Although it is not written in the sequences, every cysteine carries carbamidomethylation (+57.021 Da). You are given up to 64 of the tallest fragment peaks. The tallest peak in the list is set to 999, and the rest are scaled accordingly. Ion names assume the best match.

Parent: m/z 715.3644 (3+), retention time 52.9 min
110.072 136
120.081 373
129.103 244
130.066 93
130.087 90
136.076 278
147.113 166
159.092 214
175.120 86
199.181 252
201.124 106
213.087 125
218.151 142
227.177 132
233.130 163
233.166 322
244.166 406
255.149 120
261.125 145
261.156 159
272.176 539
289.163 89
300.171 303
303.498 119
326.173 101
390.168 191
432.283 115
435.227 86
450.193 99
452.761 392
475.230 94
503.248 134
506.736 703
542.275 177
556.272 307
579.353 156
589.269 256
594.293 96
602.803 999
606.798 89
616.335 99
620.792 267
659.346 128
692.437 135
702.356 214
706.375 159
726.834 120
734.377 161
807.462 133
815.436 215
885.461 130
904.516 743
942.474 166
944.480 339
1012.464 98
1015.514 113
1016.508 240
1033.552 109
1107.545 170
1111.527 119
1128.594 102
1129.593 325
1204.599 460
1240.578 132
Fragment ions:
  147.11 y1
  218.15 y2
  432.28 y4
  579.35 y5
  692.44 y6
  807.46 y7
  904.52 y8
  452.76 y8(2+)
  1033.55 y9
  942.47 y16(2+)
  734.38 b6
  1012.46 b8
  506.74 b8(2+)
  1111.53 b9
  556.27 b9(2+)
  1240.58 b10
  620.79 b10(2+)
  726.83 b12(2+)
  129.10 y1-H2O
  130.09 y1-NH3
  201.12 y2-NH3
  233.17 a2
  706.38 a6
  213.09 int. PD
  326.17 int. VEP
  110.07 H immonium
  120.08 F immonium
  136.08 Y immonium
Suggested sequence: LFAHQHYDVEPDIFTLAK, 99%
Modifications: none; Molecular formula: C101H146N24O28; Calculated monoisotopic mass: 2143.0738 Da

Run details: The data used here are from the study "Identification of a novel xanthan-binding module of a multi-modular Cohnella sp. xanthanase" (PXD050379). Species sampled: Cohnella sp. Culture supernatants in LDS buffer, short NuPAGE run, in-gel trypsin digestion; nanoLC C18 110 min gradient on Q Exactive HF-X, positive DDA HCD; MaxQuant LFQ. Sample conditions: strain: 56 VKM B-36720; genome: JAZDQE000000000; material: culture supernatant (secretome); extract: in-gel tryptic digest. Protease used: trypsin. These are HCD spectra.